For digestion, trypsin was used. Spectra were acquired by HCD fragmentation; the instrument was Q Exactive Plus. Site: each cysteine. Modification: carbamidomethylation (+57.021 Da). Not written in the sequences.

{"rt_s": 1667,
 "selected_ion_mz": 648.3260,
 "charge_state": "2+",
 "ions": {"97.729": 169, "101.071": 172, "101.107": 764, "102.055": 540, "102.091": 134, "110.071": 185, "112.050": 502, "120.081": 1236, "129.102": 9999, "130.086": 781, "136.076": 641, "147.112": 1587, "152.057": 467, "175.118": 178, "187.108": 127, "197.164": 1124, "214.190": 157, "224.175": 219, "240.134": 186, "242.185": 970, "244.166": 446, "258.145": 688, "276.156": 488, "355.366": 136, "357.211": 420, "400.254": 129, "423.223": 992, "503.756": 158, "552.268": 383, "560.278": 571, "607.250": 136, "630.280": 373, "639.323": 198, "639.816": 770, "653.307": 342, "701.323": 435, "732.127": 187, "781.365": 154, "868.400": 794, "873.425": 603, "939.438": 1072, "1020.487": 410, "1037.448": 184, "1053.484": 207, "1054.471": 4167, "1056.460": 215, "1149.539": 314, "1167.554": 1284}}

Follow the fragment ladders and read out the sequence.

The neutral mass of the precursor (m/z 648.3260, 2+) is 1294.637 Da.

y ladder, read from the C-terminal end, beginning with water plus a proton (19.018):
y1 147.112: +128.094 = K
y2 276.156: +129.044 = E
y3 423.223: +147.067 = F
y4 552.268: +129.045 = E
y5 653.307: +101.039 = T
y6 781.365: +128.058 = Q
y7 868.400: +87.035 = S
y8 939.438: +71.038 = A
y9 1054.471: +115.033 = D
y10 1167.554: +113.083 = L/I
MH+ minus the last y ion: 128.09 = K

The b series goes from the N-terminus, and its starting value is a proton (1.007):
b2 242.185: +241.178 = perhaps K + L/I (order unknown)
b3 357.211: +115.026 = D
b 873.425: +516.214 = a gap, not read here
b 1020.487: +147.062 = F
b 1149.539: +129.052 = E
Last b ion to whole peptide (MH+, less water): 128.10 = K

The matched peptide is KIDASQTEFEK, calculated mass 1294.640 Da. The mass differences alone cannot distinguish L from I.

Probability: 99%
Ion assignments: y_1-H2O (129.102); y_9 (1054.471); y_1 (147.112); y_10 (1167.554); Imm-F (120.081); y_8 (939.438); y_3 (423.223); b_2 (242.185); y_7 (868.400); y_1-NH3 (130.086); parent-NH3++ (639.816); a_1 (101.107); b_5++ (258.145); b_8 (873.425); Imm-E (102.055); y_2 (276.156); b_3 (357.211); b_9 (1020.487); y_4 (552.268); y_5 (653.307); b_10 (1149.539); b_2-H2O (224.175); parent-H2O++ (639.323); y_9-NH3 (1037.448); Imm-Q (101.071); a_2 (214.190); y_6 (781.365)